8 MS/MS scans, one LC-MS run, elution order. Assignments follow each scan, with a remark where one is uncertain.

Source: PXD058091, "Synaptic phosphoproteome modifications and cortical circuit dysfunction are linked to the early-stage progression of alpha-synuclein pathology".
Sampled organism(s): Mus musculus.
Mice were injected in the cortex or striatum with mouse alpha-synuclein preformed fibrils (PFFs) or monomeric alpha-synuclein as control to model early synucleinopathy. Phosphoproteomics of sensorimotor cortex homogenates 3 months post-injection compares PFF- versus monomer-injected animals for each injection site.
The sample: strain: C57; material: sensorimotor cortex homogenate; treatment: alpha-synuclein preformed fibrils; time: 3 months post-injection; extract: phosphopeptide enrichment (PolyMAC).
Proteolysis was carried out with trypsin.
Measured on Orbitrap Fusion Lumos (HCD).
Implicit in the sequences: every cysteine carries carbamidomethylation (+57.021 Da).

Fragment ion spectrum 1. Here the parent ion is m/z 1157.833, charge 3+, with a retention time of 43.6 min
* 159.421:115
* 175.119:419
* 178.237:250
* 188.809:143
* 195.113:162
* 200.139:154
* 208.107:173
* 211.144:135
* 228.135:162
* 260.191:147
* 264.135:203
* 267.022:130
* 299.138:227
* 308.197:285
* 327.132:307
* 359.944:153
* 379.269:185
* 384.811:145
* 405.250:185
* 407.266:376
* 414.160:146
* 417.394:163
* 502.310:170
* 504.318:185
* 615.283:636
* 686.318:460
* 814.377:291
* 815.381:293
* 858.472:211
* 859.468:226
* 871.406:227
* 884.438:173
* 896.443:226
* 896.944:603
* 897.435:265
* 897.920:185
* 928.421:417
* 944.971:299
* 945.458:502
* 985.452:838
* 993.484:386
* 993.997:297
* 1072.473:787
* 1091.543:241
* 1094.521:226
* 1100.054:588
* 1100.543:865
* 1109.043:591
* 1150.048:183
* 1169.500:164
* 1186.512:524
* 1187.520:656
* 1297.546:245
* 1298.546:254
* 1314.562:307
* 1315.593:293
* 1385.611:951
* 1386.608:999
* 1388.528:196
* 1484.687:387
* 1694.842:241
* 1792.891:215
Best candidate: YYSEGES[+79.9663]AGGGSSSSPPPPLVAQNSGGGGAAGGGPGDR (confidence 35%); else YYSEGESAGGGSSSS[+79.9663]PPPPLVAQNSGGGGAAGGGPGDR (confidence 15%); else YYSEGESAGGGS[+79.9663]SSSPPPPLVAQNSGGGGAAGGGPGDR (confidence 10%); else YYSEGESAGGGSS[+79.9663]SSPPPPLVAQNSGGGGAAGGGPGDR (confidence 10%)
Neutral mass: 3470.477 Da
Ion assignments for the first candidate:
| m/z | ion |
|---|---|
| 175.12 | y1 |
| 615.28 | y7 |
| 686.32 | y8 |
| 814.38 | y10 |
| 871.41 | y11 |
| 928.42 | y12 |
| 985.45 | y13 |
| 1072.47 | y14 |
| 1186.51 | y15 |
| 1314.56 | y16 |
| 1385.61 | y17 |
| 1484.69 | y18 |
| 1694.84 | y20 |
| 896.44 | y21++ |
| 944.97 | y22++ |
| 993.48 | y23++ |
| 327.13 | b2 |
| 414.16 | b3 |
| 1169.50 | y15-NH3 |
| 1297.55 | y16-NH3 |
| 1388.53 | b15-H3PO4 |
| 299.14 | a2 |
| 195.11 | internal PP |
| 211.14 | internal PL |
| 308.20 | internal PPL |
| 405.25 | internal PPPL |
| 407.27 | internal PPLV |
| 504.32 | internal PPPLV |
| 815.38 | y10 M+1 |
| 1187.52 | y15 M+1 |
| 1298.55 | y16-NH3 M+1 |
| 1386.61 | y17 M+1 |

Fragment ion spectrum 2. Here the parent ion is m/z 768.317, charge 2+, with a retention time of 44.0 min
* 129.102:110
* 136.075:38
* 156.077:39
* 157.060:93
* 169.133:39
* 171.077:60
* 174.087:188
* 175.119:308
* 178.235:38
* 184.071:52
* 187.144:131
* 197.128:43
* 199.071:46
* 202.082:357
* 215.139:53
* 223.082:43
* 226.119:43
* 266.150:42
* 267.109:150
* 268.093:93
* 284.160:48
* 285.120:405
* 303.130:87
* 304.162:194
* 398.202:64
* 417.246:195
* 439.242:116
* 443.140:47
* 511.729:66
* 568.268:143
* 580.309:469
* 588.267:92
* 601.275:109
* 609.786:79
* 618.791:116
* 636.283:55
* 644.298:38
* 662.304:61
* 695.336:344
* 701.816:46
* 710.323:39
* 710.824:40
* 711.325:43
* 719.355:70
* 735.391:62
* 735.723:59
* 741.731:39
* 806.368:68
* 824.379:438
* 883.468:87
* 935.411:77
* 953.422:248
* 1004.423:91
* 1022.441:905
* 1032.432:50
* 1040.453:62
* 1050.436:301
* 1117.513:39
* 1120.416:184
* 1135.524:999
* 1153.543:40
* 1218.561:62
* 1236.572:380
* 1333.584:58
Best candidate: NSTLS[+79.9663]EEDYIER (confidence 99%)
Mods: phosphorylation on S5; Chemical formula: C60H95N16O29P; Matched intensity: 72%; Cleavages seen: 10 of 11; Neutral mass: 1534.619 Da
Ion assignments:
| m/z | ion |
|---|---|
| 175.12 | y1 |
| 304.16 | y2 |
| 417.25 | y3 |
| 580.31 | y4 |
| 695.34 | y5 |
| 824.38 | y6 |
| 953.42 | y7 |
| 1120.42 | y8 |
| 202.08 | b2 |
| 303.13 | b3 |
| 806.37 | y6-H2O |
| 935.41 | y7-H2O |
| 1022.44 | y8-H3PO4 |
| 511.73 | y8-H3PO4++ |
| 1135.52 | y9-H3PO4 |
| 568.27 | y9-H3PO4++ |
| 1236.57 | y10-H3PO4 |
| 618.79 | y10-H3PO4++ |
| 662.30 | y11-H3PO4++ |
| 184.07 | b2-H2O |
| 285.12 | b3-H2O |
| 398.20 | b4-H2O |
| 174.09 | a2 |
| 187.14 | internal TL-CO |
| 197.13 | internal TL-H2O |
| 215.14 | internal TL |
| 136.08 | imm(Y) |

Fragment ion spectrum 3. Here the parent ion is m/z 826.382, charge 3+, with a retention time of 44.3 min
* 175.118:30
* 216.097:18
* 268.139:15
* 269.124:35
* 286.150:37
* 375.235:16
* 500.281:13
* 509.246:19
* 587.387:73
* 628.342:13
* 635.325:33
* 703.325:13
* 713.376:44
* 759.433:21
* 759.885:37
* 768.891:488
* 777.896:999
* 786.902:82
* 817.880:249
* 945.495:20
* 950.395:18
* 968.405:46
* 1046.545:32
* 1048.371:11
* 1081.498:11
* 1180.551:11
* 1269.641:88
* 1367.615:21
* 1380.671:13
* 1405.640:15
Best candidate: SQT[+79.9663]PLSTAAVSSQDTASHGAPLDR (confidence 25%); else SQTPLSTAAVSSQDTAS[+79.9663]HGAPLDR (confidence 10%); else SQTPLSTAAVSS[+79.9663]QDTASHGAPLDR (confidence 5%); else SQTPLSTAAVS[+79.9663]SQDTASHGAPLDR (confidence 5%)
Neutral mass: 2476.124 Da
Ion assignments for the first candidate:
| m/z | ion |
|---|---|
| 175.12 | y1 |
| 500.28 | y4 |
| 628.34 | y6 |
| 216.10 | b2 |

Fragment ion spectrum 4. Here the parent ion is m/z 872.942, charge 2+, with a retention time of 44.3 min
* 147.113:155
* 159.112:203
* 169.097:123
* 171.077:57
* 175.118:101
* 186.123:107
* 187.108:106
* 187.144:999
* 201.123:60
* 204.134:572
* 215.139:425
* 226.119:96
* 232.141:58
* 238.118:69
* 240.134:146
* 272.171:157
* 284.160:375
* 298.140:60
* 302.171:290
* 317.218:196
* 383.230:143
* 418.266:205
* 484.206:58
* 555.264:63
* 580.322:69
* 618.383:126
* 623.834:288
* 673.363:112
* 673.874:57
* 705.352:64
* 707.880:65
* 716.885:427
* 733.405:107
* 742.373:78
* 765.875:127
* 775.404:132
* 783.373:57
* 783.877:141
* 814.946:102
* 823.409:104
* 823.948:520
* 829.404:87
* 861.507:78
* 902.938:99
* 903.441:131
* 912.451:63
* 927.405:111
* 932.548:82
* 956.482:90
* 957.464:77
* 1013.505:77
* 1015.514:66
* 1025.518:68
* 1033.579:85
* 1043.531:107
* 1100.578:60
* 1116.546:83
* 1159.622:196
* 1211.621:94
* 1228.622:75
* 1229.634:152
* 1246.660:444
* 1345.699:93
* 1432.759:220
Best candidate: TISVSGS[+79.9663]TAKDTVTIGK (confidence 90%); else TISVSGST[+79.9663]AKDTVTIGK (confidence 5%)
Mods: phosphorylation on S7; Chemical formula: C70H126N19O30P; Matched intensity: 66%; Cleavages seen: 11 of 16; Neutral mass: 1743.869 Da
Ion assignments for the first candidate:
| m/z | ion |
|---|---|
| 147.11 | y1 |
| 204.13 | y2 |
| 317.22 | y3 |
| 418.27 | y4 |
| 618.38 | y6 |
| 733.41 | y7 |
| 861.51 | y8 |
| 932.55 | y9 |
| 1033.58 | y10 |
| 765.88 | y15++ |
| 215.14 | b2 |
| 302.17 | b3 |
| 186.12 | y2-H2O |
| 187.11 | y2-NH3 |
| 1159.62 | y12-H3PO4 |
| 580.32 | y12-H3PO4++ |
| 1246.66 | y13-H3PO4 |
| 623.83 | y13-H3PO4++ |
| 673.36 | y14-H3PO4++ |
| 1432.76 | y15-H3PO4 |
| 716.89 | y15-H3PO4++ |
| 284.16 | b3-H2O |
| 383.23 | b4-H2O |
| 1229.63 | b13-H3PO4 |
| 187.14 | a2 |
| 823.95 | p-H3PO4++ |
| 201.12 | internal IS |

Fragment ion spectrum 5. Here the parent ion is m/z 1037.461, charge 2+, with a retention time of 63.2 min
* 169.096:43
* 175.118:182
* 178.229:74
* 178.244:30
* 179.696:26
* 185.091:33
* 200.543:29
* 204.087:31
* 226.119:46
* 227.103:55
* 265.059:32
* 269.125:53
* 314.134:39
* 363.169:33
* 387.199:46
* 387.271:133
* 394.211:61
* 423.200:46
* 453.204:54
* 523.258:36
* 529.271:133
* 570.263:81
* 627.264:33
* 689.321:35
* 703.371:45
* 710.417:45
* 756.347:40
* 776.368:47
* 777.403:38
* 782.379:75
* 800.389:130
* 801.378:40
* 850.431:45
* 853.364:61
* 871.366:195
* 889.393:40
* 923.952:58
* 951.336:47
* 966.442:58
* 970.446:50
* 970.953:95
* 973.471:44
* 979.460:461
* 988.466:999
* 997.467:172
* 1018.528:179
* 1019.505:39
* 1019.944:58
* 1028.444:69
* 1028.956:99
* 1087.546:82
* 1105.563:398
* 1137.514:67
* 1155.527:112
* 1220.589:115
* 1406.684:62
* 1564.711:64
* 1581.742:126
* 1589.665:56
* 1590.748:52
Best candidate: ETRNS[+79.9663]WDSPAFSNDVIR (confidence 95%)
Mods: phosphorylation on S5; Chemical formula: C85H129N26O33P; Matched intensity: 51%; Cleavages seen: 9 of 16; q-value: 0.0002; Neutral mass: 2072.907 Da
Ion assignments:
| m/z | ion |
|---|---|
| 175.12 | y1 |
| 387.27 | y3 |
| 703.37 | y6 |
| 850.43 | y7 |
| 1018.53 | y9 |
| 1105.56 | y10 |
| 1220.59 | y11 |
| 1406.68 | y12 |
| 387.20 | b3 |
| 1087.55 | y10-H2O |
| 923.95 | y16-H3PO4++ |
| 570.26 | b5-H3PO4 |
| 756.35 | b6-H3PO4 |
| 871.37 | b7-H3PO4 |
| 951.34 | b7-H2O |
| 1589.67 | b14-H3PO4 |
| 988.47 | p-H3PO4++ |
| 1028.44 | p-H2O++ |
| 169.10 | internal PA |
| 185.09 | internal SP |

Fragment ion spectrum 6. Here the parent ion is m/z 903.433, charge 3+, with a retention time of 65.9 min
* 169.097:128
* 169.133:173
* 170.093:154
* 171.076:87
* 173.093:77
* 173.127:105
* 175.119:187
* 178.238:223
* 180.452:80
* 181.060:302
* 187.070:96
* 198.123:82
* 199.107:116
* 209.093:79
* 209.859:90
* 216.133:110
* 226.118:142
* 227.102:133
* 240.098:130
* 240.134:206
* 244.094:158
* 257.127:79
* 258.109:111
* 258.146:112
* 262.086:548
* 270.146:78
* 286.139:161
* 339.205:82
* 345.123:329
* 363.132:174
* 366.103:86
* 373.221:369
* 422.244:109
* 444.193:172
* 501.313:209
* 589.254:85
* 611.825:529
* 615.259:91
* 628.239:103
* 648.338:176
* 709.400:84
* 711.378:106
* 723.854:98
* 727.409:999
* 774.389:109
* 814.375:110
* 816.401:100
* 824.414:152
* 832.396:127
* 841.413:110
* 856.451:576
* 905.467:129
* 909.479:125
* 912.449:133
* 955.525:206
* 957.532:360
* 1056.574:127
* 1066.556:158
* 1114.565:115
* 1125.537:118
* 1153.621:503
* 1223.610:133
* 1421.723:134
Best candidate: NM[+15.9949]TVEQLLTGSPTS[+79.9663]PTVEPEKPTR (confidence 75%); else NM[+15.9949]TVEQLLTGS[+79.9663]PTSPTVEPEKPTR (confidence 15%)
Neutral mass: 2707.277 Da
Ion assignments for the first candidate:
| m/z | ion |
|---|---|
| 175.12 | y1 |
| 373.22 | y3 |
| 501.31 | y4 |
| 727.41 | y6 |
| 856.45 | y7 |
| 955.53 | y8 |
| 1056.57 | y9 |
| 1153.62 | y10 |
| 816.40 | y22+++ |
| 262.09 | b2 |
| 363.13 | b3 |
| 832.40 | b7 |
| 709.40 | y6-H2O |
| 611.83 | y11-H3PO4++ |
| 345.12 | b3-H2O |
| 444.19 | b4-H2O |
| 814.38 | b7-H2O |
| 199.11 | internal PT |
| 209.09 | internal EP-H2O |
| 227.10 | internal EP |
| 240.10 | internal EQ-H2O |
| 240.13 | internal EK-H2O |
| 258.11 | internal EQ |
| 258.15 | internal EK |
| 286.14 | internal SPT |

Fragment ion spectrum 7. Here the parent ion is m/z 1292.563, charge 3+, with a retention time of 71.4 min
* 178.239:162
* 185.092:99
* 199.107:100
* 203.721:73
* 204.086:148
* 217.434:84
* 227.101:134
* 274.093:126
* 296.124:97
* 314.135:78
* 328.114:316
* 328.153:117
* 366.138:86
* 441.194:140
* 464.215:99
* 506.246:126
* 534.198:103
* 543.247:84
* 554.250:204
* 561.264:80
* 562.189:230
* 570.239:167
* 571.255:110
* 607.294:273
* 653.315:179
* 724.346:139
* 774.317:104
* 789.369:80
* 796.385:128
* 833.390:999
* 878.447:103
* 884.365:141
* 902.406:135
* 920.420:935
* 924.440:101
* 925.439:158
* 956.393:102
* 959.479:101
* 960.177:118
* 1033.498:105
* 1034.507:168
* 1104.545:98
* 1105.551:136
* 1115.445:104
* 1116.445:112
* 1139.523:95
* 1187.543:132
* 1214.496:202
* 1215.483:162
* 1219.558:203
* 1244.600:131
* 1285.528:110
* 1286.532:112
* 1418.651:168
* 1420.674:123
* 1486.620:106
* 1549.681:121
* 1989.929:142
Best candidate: APS[+79.9663]PEPPTEEVAAETNSTPDDLEAQDALSPETTEEK (confidence 90%)
Mods: phosphorylation on S3; Chemical formula: C158H248N39O72P; Matched intensity: 61%; Cleavages seen: 12 of 35; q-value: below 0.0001; Neutral mass: 3874.667 Da
Ion assignments:
| m/z | ion |
|---|---|
| 506.25 | y4 |
| 607.29 | y5 |
| 833.39 | y7 |
| 920.42 | y8 |
| 1033.50 | y9 |
| 1104.55 | y10 |
| 1219.56 | y11 |
| 1418.65 | y13 |
| 562.19 | b5 |
| 1115.45 | b10 |
| 1214.50 | b11 |
| 1285.53 | b12 |
| 902.41 | y8-H2O |
| 464.22 | b5-H3PO4 |
| 561.26 | b6-H3PO4 |
| 1187.54 | b12-H3PO4 |
| 534.20 | a5 |
| 185.09 | internal SP |
| 199.11 | internal PT |
| 227.10 | internal PE |
| 296.12 | internal TPD-H2O |
| 314.14 | internal TPD |
| 328.11 | internal PDD |
| 441.19 | internal PDDL |
| 570.24 | internal PDDLE |
| 653.32 | internal PPTEEV |
| 1116.45 | b10 M+1 |
| 1286.53 | b12 M+1 |

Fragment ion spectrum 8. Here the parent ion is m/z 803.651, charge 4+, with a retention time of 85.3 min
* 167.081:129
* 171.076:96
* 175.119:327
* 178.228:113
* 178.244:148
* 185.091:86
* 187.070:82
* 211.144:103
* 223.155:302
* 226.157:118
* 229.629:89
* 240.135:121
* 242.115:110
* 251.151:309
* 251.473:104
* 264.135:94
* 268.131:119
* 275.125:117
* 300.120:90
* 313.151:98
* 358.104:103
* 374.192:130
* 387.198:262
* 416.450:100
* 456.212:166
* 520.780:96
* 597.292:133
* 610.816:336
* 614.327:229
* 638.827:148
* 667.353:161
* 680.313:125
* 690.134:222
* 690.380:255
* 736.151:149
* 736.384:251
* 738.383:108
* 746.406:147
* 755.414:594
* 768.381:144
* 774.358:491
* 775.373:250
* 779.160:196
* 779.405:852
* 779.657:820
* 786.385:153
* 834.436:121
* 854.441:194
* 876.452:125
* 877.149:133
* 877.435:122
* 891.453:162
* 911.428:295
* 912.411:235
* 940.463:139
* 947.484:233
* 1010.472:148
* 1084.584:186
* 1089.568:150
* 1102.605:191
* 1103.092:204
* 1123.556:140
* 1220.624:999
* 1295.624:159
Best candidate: [+42.0106]-MDS[+79.9663]PPKLTGETLIVHHIPLVHCQVPDR (confidence 85%)
Mods: acetylation on the N-terminus and phosphorylation on S3; Chemical formula: C138H224N39O43PS2; Matched intensity: 32%; Cleavages seen: 9 of 26; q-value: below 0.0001; Neutral mass: 3210.575 Da
Ion assignments:
| m/z | ion |
|---|---|
| 175.12 | y1 |
| 387.20 | y3 |
| 614.33 | y5 |
| 774.36 | y6 |
| 911.43 | y7 |
| 456.21 | y7++ |
| 1010.47 | y8 |
| 1123.56 | y9 |
| 1220.62 | y10 |
| 610.82 | y10++ |
| 667.35 | y11++ |
| 597.29 | y5-NH3 |
| 358.10 | b3-H3PO4 |
| 680.31 | b6-H3PO4 |
| 779.16 | p-H3PO4++++ |
| 374.19 | internal VHH |